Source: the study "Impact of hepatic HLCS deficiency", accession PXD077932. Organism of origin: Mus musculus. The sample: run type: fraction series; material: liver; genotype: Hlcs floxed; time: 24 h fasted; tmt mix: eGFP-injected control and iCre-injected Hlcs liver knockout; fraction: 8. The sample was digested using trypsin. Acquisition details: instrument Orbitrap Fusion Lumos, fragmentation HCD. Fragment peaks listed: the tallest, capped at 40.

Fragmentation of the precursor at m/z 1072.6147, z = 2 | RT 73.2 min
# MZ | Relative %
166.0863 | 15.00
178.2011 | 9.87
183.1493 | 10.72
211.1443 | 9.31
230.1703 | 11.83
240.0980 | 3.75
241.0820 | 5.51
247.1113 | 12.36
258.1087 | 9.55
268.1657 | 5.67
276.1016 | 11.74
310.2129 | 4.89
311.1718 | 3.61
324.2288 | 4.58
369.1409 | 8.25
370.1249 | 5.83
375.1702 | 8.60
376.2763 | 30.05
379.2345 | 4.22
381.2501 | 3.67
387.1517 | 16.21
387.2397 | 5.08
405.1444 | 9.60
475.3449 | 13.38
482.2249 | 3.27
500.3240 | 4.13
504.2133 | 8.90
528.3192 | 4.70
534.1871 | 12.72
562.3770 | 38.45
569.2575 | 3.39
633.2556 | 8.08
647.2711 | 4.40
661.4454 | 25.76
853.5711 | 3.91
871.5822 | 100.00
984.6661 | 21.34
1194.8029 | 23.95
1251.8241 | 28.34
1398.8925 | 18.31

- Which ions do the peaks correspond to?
  183.15 int(PI-CO)
211.14 int(PI)
230.17 cleaved tag
240.10 int(QE-H2O)
247.11 b2
258.11 int(QE)
268.17 int(GPI)
276.10 int(M[Oxidation]Q)
310.21 int(PIV)
311.17 b3-CH4SO
324.23 int(PIL)
369.14 int(QEE-H2O)
375.17 b3
376.28 y1
381.25 int(GPIL)
387.15 int(QEE)
405.14 int(M[Oxidation]QE)
475.34 y2
504.21 b4
534.19 int(M[Oxidation]QEE)
562.38 y3
569.26 b5-CH4SO
633.26 b5
661.45 y4
853.57 y6-H2O
871.58 y6
984.67 y7
1194.80 y9
1251.82 y10
1398.89 y11

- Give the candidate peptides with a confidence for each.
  {"VM[Oxidation]QEEIFGPILPIVSVK[TMT6plex]": "99%"}

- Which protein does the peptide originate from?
  Aldehyde dehydrogenase family 3 member A2 (Aldh3a2, P47740), residues 327 to 343; it is shared, with other genes numbering 2.

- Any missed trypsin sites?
  None were missed.